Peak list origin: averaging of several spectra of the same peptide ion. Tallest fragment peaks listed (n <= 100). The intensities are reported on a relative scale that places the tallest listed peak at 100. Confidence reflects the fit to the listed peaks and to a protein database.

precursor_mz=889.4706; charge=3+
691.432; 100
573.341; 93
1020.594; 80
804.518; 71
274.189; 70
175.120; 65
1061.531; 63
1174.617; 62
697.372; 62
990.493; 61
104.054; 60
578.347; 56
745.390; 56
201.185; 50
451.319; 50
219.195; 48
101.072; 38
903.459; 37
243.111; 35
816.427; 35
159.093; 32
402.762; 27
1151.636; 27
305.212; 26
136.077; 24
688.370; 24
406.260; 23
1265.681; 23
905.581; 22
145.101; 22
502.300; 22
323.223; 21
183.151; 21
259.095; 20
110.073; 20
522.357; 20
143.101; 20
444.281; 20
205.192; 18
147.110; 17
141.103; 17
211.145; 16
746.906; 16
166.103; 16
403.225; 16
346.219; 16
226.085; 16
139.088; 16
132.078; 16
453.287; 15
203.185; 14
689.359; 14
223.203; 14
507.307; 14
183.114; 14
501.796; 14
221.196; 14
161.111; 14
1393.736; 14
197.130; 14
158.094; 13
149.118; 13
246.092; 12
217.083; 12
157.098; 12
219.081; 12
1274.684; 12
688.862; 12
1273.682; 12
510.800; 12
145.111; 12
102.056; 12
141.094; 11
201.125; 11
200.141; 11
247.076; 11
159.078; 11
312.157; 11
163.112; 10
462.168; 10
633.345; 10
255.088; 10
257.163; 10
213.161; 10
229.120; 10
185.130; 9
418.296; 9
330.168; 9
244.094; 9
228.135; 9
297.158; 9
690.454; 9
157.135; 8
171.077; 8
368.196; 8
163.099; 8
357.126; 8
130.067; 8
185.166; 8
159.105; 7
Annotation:
101.072	imm. Q
102.056	imm. E
104.054	imm. M
157.135	AL-CO internal
158.094	y1-NH3
159.078	AS internal
175.120	y1
185.130	AL internal
185.166	VL-CO internal
200.141	QV-CO internal
201.125	VE-CO internal
213.161	VL internal
217.083	TD internal
219.081	DM-CO internal
228.135	QV internal
229.120	VE internal
243.111	NQ internal
244.094	AGN(+0.98) internal
246.092	MN internal
247.076	DM internal
257.163	y2-NH3
274.189	y2
305.212	whole tag
312.157	LTD-H2O internal
330.168	LTD internal
406.260	b1
462.168	TDMN internal
502.300	y4
507.307	b2
573.341	y5
578.347	b3
688.370	y6
691.432	b4
745.390	y7
804.518	b5
816.427	y8
903.459	y9
990.493	y10
1020.594	b7
1061.531	y11
1151.636	b8
1174.617	y12
1265.681	b9
1273.682	y13
1274.684	y13 13C
1393.736	b10
Candidates: {"(+304.21)-TTALLTDMNQVLASSAGN(+0.98)AVEVR": 0.99}
PTMs: an iTRAQ 8-plex tag on the N-terminus and deamidation on N18
Chemical formula: C105[13C]7H192N31[15N]O40S
Monoisotopic mass: 2665.3899 Da
Matched intensity: 59%
Bond coverage: 20 of 22
Taxon: Escherichia coli

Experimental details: Sample source (organism): Escherichia coli. Fragmentation | HCD.